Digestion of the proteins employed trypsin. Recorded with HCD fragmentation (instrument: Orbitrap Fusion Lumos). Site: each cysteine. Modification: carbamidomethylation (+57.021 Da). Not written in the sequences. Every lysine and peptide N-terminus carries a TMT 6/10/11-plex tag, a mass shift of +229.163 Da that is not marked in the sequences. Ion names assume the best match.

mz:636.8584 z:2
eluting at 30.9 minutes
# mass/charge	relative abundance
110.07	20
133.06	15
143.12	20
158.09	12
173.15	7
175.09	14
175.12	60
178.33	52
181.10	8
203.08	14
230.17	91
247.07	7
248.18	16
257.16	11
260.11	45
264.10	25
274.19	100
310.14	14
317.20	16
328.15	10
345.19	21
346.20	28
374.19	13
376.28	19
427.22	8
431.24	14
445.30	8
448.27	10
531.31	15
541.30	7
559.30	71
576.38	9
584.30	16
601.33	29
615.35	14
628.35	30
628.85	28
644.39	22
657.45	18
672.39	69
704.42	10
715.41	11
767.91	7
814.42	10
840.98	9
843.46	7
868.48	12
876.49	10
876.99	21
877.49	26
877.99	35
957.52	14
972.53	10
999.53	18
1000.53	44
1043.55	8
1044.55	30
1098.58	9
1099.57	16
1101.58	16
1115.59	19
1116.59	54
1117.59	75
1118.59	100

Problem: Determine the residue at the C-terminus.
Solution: Arginine [R].

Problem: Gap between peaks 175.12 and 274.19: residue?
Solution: A difference of 99.07 is observed; it matches valine (V), residue mass 99.07.

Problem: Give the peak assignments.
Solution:
158.09  y1-NH3+
175.12  y1+
230.17  whole tag
257.16  y2-NH3+
274.19  y2+
310.14  int PTE-H2O
317.20  b1+
328.15  int PTE
427.22  int PTEV
431.24  b2+
531.31  a3+
541.30  b3-H2O+
559.30  b3+
584.30  y5-NH3+
601.33  y5+
644.39  a4+
672.39  b4+
999.53  b7+

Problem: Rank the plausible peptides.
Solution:
1. SNQIPTEVR: 0.99

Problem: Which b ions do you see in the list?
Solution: b1, b2, b3, b4 and b7.

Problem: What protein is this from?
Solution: FUN14 domain-containing protein 2 (FUNDC2, Q9BWH2), residues 151 to 159.

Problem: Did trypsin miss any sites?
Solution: None.